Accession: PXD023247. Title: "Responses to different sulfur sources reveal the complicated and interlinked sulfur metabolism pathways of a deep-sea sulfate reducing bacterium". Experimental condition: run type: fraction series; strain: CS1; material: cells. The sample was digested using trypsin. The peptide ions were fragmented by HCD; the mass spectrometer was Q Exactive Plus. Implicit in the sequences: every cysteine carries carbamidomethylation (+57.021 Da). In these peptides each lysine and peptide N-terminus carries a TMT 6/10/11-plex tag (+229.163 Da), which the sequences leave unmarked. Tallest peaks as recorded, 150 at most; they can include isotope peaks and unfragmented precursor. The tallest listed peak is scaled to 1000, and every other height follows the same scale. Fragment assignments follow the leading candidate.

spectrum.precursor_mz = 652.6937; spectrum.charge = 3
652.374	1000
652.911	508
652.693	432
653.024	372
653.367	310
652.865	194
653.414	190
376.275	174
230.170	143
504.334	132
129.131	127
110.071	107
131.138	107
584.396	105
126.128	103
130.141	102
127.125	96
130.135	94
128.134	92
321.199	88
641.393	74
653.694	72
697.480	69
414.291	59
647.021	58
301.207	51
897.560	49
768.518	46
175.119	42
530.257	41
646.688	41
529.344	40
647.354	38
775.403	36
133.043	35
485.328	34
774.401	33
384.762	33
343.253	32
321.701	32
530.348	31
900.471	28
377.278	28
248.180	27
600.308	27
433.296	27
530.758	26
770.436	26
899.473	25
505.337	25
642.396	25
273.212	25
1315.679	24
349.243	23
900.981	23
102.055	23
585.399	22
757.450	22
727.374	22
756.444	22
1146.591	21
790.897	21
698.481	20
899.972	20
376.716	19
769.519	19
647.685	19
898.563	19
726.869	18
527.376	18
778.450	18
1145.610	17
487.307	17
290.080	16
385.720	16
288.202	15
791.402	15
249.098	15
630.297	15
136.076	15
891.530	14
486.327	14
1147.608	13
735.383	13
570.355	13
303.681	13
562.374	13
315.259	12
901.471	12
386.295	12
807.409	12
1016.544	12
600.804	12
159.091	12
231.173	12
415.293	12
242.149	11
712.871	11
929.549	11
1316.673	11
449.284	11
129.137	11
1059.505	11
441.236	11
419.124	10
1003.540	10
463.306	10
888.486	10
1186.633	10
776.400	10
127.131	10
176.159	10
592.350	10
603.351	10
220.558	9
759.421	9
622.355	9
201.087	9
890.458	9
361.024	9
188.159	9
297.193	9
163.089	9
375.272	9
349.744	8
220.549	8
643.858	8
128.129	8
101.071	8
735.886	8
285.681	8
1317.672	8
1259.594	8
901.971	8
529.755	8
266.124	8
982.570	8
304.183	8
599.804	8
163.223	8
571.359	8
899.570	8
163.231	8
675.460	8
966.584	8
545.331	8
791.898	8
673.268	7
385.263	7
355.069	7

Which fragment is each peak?
- 376.275: y1+
- 504.334: y2+
- 641.393: y3+
- 321.199: y3++
- 770.436: y4+
- 385.720: y4++
- 899.473: y5+
- 1059.505: y6+
- 530.257: y6++
- 1259.594: y8+
- 630.297: y8++
- 807.409: y12++
- 343.253: b1+
- 414.291: b2+
- 485.328: b3+
- 584.396: b4+
- 697.480: b5+
- 768.518: b6+
- 897.560: b7+
- 1186.633: b9+
- 1315.679: b10+
- 726.869: b11++
- 790.897: b12++
- 486.327: y2-H2O+
- 487.307: y2-NH3+
- 376.716: y4-H2O++
- 441.236: y5-H2O++
- 727.374: y10-H2O++
- 315.259: a1+
- 386.295: a2+
- 646.688: p-H2O+++
- 647.021: p-NH3+++
- 652.693: p+++
- 201.087: int(AE)
- 242.149: int(AAV)
- 266.124: int(HQ)
- 290.080: int(EC)
- 419.124: int(ECE)
- 101.071: immonium Q
- 102.055: immonium E
- 110.071: immonium H
- 133.043: immonium C(cam)
- 230.170: cleaved tag
- 126.128: reporter ion
- 127.125: reporter ion
- 127.131: reporter ion
- 128.129: reporter ion
- 128.134: reporter ion
- 129.131: reporter ion
- 129.137: reporter ion
- 130.135: reporter ion
- 130.141: reporter ion
- 131.138: reporter ion
- 231.173: cleaved tag M+1
- 321.701: y3++ M+1
- 377.278: y1+ M+1
- 415.293: b2+ M+1
- 505.337: y2+ M+1
- 530.758: y6++ M+1
- 585.399: b4+ M+1
- 642.396: y3+ M+1
- 647.354: p-NH3+++ M+1
- 647.685: p-NH3+++ M+2
- 653.024: p+++ M+1
- 698.481: b5+ M+1
- 769.519: b6+ M+1
- 791.402: b12++ M+1
- 791.898: b12++ M+2
- 898.563: b7+ M+1
- 899.570: b7+ M+2
- 900.471: y5+ M+1
- 901.471: y5+ M+2
- 1316.673: b10+ M+1
- 1317.672: b10+ M+2

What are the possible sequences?
LAAVLAECEEHQK
Reliability: 99%
Probable second peptide in the scan: AILSVTDK (2+, m/z 652.91): b3+ 527.376, y3+ 592.350, y5+ 778.450, y6+ 891.530, b7+ 929.549